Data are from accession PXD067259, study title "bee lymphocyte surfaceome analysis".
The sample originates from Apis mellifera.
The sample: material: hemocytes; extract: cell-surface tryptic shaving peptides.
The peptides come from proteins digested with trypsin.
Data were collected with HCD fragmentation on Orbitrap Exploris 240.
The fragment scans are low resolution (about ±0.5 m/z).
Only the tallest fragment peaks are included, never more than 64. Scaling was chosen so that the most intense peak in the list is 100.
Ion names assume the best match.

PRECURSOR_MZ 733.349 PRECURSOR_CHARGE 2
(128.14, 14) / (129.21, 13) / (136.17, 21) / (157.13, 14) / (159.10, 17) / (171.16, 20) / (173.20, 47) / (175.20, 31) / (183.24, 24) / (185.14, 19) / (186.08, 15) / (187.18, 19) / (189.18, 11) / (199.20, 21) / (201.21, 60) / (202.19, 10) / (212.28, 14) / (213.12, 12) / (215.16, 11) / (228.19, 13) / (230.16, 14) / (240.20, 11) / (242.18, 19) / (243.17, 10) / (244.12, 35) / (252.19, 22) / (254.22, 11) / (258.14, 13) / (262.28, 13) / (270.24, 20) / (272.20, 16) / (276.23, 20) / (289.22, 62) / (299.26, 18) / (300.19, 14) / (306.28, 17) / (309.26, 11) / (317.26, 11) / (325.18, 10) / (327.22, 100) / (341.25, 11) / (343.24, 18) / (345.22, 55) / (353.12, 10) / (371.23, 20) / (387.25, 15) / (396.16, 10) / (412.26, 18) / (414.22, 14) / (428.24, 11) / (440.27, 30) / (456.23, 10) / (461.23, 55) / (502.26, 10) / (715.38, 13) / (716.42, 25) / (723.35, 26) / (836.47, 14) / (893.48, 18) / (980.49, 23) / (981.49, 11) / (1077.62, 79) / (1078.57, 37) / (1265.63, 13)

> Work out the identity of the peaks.
175.20 y1+ | 289.22 y2+ | 461.23 y4+ | 723.35 y6+ | 836.47 y7+ | 893.48 y8+ | 980.49 y9+ | 1077.62 y10+ | 1265.63 y12+ | 201.21 b2+ | 157.13 y1-H2O+ | 272.20 y2-NH3+ | 387.25 y3-NH3+ | 183.24 b2-H2O+ | 270.24 b3-H2O+ | 371.23 b4-H2O+ | 173.20 a2+ | 981.49 y9+ 13C | 1078.57 y10+ 13C

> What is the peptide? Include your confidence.
VTSTPSGIFDGDNR
Confidence: 99%

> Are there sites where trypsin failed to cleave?
Zero.

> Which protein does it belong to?
Acyl-CoA Delta(11) desaturase (LOC412166, A0A7M7L667), residues 5 to 18.

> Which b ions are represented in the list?
b2.

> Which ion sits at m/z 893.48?
That peak, m/z 893.48, is y8+: the last 8 residues (GIFDGDNR), charge 1+.